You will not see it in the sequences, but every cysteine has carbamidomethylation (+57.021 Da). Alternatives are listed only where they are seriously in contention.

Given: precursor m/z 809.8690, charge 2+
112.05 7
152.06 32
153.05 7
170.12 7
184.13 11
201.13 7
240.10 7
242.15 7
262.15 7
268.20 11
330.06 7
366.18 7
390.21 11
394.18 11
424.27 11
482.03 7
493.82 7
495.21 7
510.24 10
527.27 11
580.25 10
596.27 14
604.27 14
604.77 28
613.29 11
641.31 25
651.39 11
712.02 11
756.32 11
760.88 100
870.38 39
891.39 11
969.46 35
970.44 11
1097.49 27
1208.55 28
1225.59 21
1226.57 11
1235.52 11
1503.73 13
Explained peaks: precursor-H3PO4^2+ at 760.88 | y(7) at 870.38 | y(8) at 969.46 | y(10)-NH3^2+ at 604.77 | y(10)-NH3 at 1208.55 | y(9) at 1097.49 | y(5) at 641.31 | y(10) at 1225.59 | y(10)-H2O^2+ at 604.27 | y(3) at 390.21 | y(4) at 527.27 | y(10)^2+ at 613.29 | b(6)-H3PO4 at 651.39 | y(4)-NH3 at 510.24 | int(IQ) at 242.15 | y(2) at 262.15 | a(3) at 366.18
Proposed sequence: S[Phospho]LIQQVNDNHQSR
Probability correct: 0.99
Formula: C62H104N23O26P
Bonds covered: 8 of 12
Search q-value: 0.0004
Neutral mass: 1617.723 Da

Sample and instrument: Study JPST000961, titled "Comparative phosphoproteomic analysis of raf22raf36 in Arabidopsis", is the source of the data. The specimen is from Arabidopsis thaliana. For digestion, trypsin was used. Spectrometer: TripleTOF 5600.